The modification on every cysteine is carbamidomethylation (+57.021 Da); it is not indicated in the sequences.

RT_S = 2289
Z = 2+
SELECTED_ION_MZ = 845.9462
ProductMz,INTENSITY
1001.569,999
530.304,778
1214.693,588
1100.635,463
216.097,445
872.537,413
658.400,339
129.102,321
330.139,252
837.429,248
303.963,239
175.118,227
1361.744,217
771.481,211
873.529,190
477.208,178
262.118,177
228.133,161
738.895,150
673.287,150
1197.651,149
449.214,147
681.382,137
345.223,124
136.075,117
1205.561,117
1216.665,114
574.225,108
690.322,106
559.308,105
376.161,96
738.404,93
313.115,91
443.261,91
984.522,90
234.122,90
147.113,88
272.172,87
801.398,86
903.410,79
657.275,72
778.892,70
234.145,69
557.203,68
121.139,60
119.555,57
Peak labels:
- 175.12: y1
- 345.22: y3
- 530.30: y5
- 658.40: y6
- 771.48: y7
- 872.54: y8
- 1001.57: y9
- 1100.64: y10
- 1214.69: y11
- 1361.74: y12
- 681.38: y12^2
- 738.40: y13^2
- 216.10: b2
- 330.14: b3
- 477.21: b4
- 690.32: b6
- 1197.65: y11-NH3
- 313.12: b3-NH3
- 574.23: b5-NH3
- 673.29: b6-NH3
- 449.21: a4
- 837.43: prec-NH3^2
- 234.12: internal NF-CO
- 262.12: internal NF
- 376.16: internal NNF
Best candidate: TNNFNVETLKGQAVR, 0.99
Chemical formula: C72H119N23O24
Monoisotopic mass: 1689.8798 Da
Error: -1.2 ppm
Intensity explained: 74%
Bond coverage: 11 of 14
Precursor neutral mass: 1689.878 Da
Order taken from the database: T1-N2, G11-Q12, A13-V14

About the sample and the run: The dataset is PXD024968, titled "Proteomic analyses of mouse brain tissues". Biological source: Mus musculus. Peptides were generated by digestion with trypsin. Fragmentation by HCD; spectra measured on Q Exactive HF.